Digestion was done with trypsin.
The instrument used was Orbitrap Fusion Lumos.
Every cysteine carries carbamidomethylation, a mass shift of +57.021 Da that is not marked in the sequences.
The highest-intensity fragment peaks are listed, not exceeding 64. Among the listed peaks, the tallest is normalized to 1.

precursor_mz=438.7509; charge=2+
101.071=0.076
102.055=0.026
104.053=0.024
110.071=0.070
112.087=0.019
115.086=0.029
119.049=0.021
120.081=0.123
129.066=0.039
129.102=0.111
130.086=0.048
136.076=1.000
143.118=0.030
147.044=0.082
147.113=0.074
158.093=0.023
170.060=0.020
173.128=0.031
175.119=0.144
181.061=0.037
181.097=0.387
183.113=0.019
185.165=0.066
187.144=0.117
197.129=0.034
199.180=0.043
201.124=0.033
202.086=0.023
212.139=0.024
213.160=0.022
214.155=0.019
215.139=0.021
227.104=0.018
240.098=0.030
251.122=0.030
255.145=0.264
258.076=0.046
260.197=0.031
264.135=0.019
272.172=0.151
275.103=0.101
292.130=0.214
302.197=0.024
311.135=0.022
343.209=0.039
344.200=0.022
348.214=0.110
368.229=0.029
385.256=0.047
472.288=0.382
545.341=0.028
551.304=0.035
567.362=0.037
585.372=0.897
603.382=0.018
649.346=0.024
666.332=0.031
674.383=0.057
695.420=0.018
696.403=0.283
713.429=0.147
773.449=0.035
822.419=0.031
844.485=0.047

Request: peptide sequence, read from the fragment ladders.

The 2+ precursor at m/z 438.7509 corresponds to a neutral mass of 875.487 Da.

The y series is read from the C-terminus and starts from water plus a proton (19.018):
y1 175.119: +156.101 = R
y2 272.172: +97.053 = P
y3 385.256: +113.084 = L/I
y4 472.288: +87.032 = S
y5 585.372: +113.084 = L/I
y6 713.429: +128.057 = Q
Last y ion to MH+: 163.07 = Y

matched_peptide = YQLSLPR; calculated_mass = 875.487 Da. These steps cannot tell L from I.

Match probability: 99%
Peak assignments: 101.071 imm Q, 112.087 imm R-17, 136.076 imm Y, 158.093 y(1)-17, 173.128 int. LS-28, 175.119 y(1), 183.113 int. LS-18, 201.124 int. LS, 255.145 y(2)-17, 264.135 a(2), 272.172 y(2), 275.103 b(2)-17, 292.130 b(2), 348.214 y(6)-18^2+, 368.229 y(3)-17, 385.256 y(3), 472.288 y(4), 567.362 y(5)-18, 585.372 y(5), 695.420 y(6)-18, 696.403 y(6)-17, 713.429 y(6)